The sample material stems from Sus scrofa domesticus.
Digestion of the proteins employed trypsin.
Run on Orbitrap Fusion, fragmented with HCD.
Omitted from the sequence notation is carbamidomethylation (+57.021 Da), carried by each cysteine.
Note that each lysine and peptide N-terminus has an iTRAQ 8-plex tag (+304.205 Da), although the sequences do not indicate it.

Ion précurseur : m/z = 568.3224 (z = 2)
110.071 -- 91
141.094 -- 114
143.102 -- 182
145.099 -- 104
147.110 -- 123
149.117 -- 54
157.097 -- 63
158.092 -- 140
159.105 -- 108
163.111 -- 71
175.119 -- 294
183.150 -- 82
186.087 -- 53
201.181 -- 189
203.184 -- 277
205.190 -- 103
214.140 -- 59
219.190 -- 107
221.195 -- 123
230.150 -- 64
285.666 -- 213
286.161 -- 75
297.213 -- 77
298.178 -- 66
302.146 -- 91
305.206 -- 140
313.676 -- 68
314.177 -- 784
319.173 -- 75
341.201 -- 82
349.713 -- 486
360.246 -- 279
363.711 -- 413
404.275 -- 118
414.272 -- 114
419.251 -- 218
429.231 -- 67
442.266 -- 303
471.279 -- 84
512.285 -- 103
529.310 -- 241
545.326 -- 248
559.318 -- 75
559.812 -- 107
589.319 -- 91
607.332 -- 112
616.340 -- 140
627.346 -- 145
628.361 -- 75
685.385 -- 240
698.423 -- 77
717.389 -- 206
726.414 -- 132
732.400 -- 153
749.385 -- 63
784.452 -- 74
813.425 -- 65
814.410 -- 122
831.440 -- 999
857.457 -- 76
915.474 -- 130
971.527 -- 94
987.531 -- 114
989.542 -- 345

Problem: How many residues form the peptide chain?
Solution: Peptide length = 8 residues.

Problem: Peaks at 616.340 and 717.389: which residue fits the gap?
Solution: Gap of 101.049 observed, consistent with residue mass 101.048 for threonine (T).

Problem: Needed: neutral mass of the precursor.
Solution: 1134.630 Da, from (m/z − 1.00728) × 2.

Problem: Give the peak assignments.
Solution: 158.092 y1-NH3, 175.119 y1, 302.146 y3-NH3, 319.173 y3, 419.251 b1, 512.285 y5-NH3, 529.310 y5, 559.318 parent-H2O++, 559.812 parent-NH3++, 589.319 b3-H2O, 607.332 b3, 616.340 y6, 717.389 y7

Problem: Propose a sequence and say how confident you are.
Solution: NTSPISGR, probability 99%

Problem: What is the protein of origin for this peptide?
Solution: Titin (A0A480SN35), residues 22582 to 22589 (shared; other genes: 18).